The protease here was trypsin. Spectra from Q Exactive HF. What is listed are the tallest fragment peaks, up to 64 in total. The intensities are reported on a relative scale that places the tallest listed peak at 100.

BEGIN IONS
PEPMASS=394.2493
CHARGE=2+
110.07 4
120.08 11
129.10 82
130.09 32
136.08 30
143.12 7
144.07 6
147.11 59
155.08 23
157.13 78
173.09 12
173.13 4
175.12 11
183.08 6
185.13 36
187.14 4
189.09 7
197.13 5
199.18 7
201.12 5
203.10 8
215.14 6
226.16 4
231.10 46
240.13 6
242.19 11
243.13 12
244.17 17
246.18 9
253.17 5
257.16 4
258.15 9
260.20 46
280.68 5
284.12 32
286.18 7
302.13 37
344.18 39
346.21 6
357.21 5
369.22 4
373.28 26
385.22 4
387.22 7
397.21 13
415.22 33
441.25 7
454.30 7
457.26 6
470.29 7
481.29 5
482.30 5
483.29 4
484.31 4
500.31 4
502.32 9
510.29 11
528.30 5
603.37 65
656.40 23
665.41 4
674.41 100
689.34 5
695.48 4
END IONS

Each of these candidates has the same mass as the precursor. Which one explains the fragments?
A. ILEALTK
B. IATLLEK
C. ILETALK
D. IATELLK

D, i.e. IATELLK.

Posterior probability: 99%
Fragment matches: 674.41 is y6, 129.10 is y1-H2O, 157.13 is a2, 603.37 is y5, 147.11 is y1, 260.20 is y2, 231.10 is int TE, 344.18 is int TEL, 302.13 is int ATE, 185.13 is b2, 415.22 is b4, 284.12 is int ATE-H2O, 130.09 is y1-NH3, 373.28 is y3, 656.40 is y6-H2O, 155.08 is int AT-H2O, 397.21 is b4-H2O, 173.09 is int AT, 243.13 is int EL, 242.19 is y2-H2O, 510.29 is b5-H2O, 502.32 is y4, 203.10 is int TE-CO, 387.22 is a4, 215.14 is int EL-CO, 457.26 is int TELL, 528.30 is b5, 500.31 is a5, 484.31 is y4-H2O